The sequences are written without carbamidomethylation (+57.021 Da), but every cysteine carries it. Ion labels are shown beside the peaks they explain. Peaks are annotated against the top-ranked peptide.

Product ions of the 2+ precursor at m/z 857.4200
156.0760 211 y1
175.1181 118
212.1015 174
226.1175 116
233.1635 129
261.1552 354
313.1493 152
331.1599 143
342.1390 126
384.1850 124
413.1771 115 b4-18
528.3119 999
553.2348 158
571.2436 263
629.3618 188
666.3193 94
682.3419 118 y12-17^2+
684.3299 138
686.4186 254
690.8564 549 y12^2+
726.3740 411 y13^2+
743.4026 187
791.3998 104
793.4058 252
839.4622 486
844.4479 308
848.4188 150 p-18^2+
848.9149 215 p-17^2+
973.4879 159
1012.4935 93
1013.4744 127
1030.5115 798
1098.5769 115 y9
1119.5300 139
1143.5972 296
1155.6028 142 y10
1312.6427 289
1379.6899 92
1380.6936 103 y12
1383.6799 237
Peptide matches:
  FDAPQGPIEVRPNHH [75%]
Precursor neutral mass: 1712.825 Da

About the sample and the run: Sample details: organism: Synechococcus; treatment: cyanophage infection. The digesting enzyme was trypsin. Instrument and fragmentation method: Q Exactive, HCD.